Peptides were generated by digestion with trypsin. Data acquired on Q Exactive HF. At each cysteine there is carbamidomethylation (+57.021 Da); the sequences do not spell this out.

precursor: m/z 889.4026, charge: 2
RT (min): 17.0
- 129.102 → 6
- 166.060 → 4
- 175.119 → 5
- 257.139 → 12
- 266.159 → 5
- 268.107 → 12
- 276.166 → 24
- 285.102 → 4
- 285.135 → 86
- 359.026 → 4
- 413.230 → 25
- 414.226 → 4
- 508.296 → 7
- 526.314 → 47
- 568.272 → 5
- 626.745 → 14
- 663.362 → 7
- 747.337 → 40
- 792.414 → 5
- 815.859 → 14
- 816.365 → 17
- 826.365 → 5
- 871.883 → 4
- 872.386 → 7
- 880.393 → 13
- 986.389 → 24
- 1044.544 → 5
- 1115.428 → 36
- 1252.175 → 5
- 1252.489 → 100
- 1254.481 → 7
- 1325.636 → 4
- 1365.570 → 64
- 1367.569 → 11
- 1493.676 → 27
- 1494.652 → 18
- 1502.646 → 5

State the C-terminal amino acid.
Arginine, written R.

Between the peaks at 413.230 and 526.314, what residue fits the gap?
Gap of 113.084 observed, consistent with residue mass 113.084 for leucine or isoleucine (L/I).

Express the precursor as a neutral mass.
Using (m/z − 1.00728) × 2, the mass is 1776.791 Da.

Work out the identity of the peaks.
y1 +R (175.119), y2 +T (276.166), y4 +YE (568.272), y6 +EE (826.365), y7 +C (986.389), y8 +E (1115.428), y9 +H (1252.489), y9²⁺ (626.745), y10 +I (1365.570), y11 +K (1493.676), y11²⁺ (747.337), y12²⁺ +H (815.859), b2 +FH (285.135), b3 +K (413.230), b4 +I (526.314), b6 +HE (792.414), b11 (1502.646), a2 (257.139), precursor-H2O²⁺ (880.393), HK internal (266.159), y12²⁺+i (816.365)

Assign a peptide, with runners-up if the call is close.
FHKIHECEEYETR, probability 0.99

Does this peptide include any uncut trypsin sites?
Yes, 1: after K3.

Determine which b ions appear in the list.
b2, b3, b4, b6 and b11.